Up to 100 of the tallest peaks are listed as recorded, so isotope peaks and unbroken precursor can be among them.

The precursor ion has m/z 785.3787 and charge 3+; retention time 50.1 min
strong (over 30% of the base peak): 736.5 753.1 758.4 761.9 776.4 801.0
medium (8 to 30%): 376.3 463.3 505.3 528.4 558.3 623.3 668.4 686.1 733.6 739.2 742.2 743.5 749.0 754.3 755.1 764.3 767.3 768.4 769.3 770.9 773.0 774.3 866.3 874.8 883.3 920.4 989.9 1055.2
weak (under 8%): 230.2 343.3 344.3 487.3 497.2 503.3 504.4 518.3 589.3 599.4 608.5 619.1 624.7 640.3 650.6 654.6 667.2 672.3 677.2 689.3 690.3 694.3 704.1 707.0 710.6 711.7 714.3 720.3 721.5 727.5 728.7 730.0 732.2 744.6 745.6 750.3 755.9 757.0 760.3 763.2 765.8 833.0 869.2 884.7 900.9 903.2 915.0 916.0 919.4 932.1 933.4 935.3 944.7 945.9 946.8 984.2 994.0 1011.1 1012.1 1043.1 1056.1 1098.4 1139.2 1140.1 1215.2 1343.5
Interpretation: [TMT6plex]-GAEAPLTDAC[Carbamidomethyl]QQEMC[Carbamidomethyl]SK[TMT6plex]
Probability: 99%
Mods: a TMT 6/10/11-plex tag on the N-terminus, carbamidomethylation on C10, carbamidomethylation on C15 and a TMT 6/10/11-plex tag on K17
Elemental formula: C90[13C]8H162N24[15N]2O34S3
Backbone bonds with an ion: 10 of 16
Taxon: Homo sapiens
Neutral mass: 2353.114 Da
Stretches of unproven order: G1-E3, P5-T7, C10-Q12
Explained peaks:
376.3,y1+
463.3,y2+
487.3,b3+
528.4,b9++
558.3,b4+
623.3,y3+
686.1,y9++
736.5,b12++
743.5,y10++
754.3,y4+
755.1,y4+ isotope
801.0,b13++
866.3,b14++ or y5-NH3+
883.3,y5+
989.9,b16++ or y15-H2O++

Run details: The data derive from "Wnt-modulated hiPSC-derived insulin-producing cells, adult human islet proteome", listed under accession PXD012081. The sample was prepared from Homo sapiens. The study tests whether modulating Wnt signalling (WNT3A, WNT4, WNT5A, WNT5B, WNT5A plus WNT5B, or the tankyrase inhibitor G007-LK) helps hiPSC-derived stage 7 insulin-producing cells mature toward adult human islets. Cells from three hiPSC lines at stages S6, S7 day 7, S7 day 14 and Wnt-modulated S7 cells, together with pooled adult human islets, were compared by TMT 11-plex global proteomics. Each LC-MS run is one basic-pH fraction of a multiplexed pool, so each run holds all conditions. Proteins were subjected to digestion with trypsin. MS instrument: Orbitrap Fusion | fragmentation: CID. Low-resolution MS/MS; allow 0.5 m/z on fragment masses.